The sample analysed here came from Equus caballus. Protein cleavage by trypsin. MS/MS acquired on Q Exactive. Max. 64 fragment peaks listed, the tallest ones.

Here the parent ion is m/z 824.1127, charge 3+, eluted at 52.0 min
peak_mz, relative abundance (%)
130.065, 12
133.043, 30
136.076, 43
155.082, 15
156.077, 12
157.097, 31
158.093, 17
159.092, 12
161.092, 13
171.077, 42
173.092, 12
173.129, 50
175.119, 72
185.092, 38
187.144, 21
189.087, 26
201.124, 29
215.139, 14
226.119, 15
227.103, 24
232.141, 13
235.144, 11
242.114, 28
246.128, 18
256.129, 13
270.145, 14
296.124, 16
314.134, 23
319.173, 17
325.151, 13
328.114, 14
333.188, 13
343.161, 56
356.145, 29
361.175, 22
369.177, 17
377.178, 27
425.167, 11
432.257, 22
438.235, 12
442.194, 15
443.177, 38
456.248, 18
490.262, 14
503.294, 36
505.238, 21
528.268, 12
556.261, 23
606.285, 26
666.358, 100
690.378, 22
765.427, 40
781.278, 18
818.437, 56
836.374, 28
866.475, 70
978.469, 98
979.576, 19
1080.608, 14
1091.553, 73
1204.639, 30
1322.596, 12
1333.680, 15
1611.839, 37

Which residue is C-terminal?
R, that is, arginine.

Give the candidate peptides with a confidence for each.
STATISGLKPGVDYTITVYAVTGR
Match confidence: high

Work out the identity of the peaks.
mz,ion
666.358,y6+
175.119,y1+
866.475,y8+
818.437,p-NH3+++
343.161,b4-H2O+
173.129,internal IS-CO
136.076,imm. Y
171.077,b2-H2O+
765.427,y7+
1611.839,y15+
503.294,y5+
157.097,internal GV
201.124,internal IS
242.114,b3-H2O+
189.087,b2+
361.175,b4+
432.257,y4+
187.144,internal TI-CO
456.248,b5-H2O+
369.177,internal PGVD
158.093,y1-NH3+
155.082,internal PG
215.139,internal TI
1080.608,y10+
161.092,a2+
333.188,y3+
232.141,y2+
173.092,internal TA

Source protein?
Fibronectin (FN1, Q28377), residues 1592 to 1615.

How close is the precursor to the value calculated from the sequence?
The mass error is +1.9 ppm, as the calculated m/z is 824.1111.